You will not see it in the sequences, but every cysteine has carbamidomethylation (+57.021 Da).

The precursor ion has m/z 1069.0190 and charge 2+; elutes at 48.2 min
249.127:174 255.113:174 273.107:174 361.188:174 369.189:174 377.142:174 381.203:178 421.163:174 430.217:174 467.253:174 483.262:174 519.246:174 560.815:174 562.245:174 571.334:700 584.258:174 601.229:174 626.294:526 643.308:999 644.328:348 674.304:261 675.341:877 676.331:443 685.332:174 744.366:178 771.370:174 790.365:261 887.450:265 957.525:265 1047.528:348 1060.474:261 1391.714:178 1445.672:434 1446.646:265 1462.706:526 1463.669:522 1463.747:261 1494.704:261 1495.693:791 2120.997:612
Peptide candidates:
- RGTGGVDTAAVGGTFDISNADR (0.90)
PTMs: none
Molecular formula: C87H141N29O34
Precursor mass error: +1.8 ppm
Explained intensity: 33%
Bond coverage: 6 of 21
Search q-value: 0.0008
Measured neutral mass: 2136.023 Da
Annotation: b(7) = 643.308; y(6) = 675.341; y(12)++ = 626.294; b(16) = 1462.706; b(16)-NH3 = 1445.672; y(7) = 790.365; y(15) = 1494.704; b(8) = 744.366; y(3) = 361.188

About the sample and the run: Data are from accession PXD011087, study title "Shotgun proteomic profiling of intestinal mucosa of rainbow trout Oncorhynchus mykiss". Species: Oncorhynchus mykiss. Digest: trypsin. Measurements were performed with TripleTOF 5600 as the instrument.